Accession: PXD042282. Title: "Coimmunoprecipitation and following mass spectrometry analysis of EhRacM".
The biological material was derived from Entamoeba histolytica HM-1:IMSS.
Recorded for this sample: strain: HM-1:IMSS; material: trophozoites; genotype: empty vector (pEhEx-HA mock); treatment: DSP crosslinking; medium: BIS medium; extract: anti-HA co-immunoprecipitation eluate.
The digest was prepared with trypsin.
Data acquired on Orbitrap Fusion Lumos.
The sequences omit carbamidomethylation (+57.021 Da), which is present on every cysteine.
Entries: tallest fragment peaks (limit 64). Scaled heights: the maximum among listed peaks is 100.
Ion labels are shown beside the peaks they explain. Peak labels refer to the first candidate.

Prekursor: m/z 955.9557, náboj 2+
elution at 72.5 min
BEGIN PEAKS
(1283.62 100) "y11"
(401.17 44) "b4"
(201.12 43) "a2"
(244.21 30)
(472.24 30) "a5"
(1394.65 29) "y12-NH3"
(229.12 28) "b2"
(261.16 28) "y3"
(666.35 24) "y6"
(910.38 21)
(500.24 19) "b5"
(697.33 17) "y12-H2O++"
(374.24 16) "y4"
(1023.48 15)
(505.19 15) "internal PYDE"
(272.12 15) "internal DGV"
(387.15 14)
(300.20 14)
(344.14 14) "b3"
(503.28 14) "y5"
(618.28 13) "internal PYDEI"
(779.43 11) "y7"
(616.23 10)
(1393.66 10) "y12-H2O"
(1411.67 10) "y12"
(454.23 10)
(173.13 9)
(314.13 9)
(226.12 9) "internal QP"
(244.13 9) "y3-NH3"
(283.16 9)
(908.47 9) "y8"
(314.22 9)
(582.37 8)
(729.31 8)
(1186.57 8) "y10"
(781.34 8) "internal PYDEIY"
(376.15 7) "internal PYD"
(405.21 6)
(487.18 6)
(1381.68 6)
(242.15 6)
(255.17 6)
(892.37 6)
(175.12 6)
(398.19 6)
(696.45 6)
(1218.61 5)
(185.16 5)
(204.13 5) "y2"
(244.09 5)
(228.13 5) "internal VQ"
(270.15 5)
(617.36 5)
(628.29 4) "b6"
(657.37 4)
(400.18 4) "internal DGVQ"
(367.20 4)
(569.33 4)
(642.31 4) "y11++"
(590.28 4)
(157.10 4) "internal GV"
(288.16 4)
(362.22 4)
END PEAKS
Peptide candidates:
* DLDGVQPYDEIYEIGGK 0.99
Mods: none | Theoretical neutral mass: 1909.8945 Da | Precursor mass error: +1.2 ppm | Bond coverage: 13 of 16 | Measured neutral mass: 1909.897 Da